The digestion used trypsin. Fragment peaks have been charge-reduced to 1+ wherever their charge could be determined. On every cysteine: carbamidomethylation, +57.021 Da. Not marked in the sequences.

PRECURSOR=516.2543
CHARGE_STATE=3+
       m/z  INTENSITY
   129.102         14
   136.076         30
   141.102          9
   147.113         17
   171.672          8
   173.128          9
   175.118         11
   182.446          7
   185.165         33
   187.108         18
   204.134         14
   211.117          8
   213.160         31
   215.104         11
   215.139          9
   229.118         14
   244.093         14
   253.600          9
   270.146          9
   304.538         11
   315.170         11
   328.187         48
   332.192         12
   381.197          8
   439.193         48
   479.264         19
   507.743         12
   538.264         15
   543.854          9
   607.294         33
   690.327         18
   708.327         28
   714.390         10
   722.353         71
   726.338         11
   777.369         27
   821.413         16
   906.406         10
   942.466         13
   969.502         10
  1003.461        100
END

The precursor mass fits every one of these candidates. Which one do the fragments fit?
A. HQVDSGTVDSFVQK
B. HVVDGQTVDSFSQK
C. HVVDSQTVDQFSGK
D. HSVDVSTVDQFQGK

Option D. Counting the matched b and y ions gives 1 for A, 1 for B, 3 for C and 9 for D.

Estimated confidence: almost certain, 99%
Fragment matches: 722.353 [y6] | 439.193 [b4] | 708.327 [b7-H2O] | 479.264 [y4] | 187.108 [y2-NH3] | 147.113 [y1] | 821.413 [y7] | 538.264 [b5] | 129.102 [y1-H2O] | 204.134 [y2] | 332.192 [y3] | 315.170 [y3-NH3] | 726.338 [b7]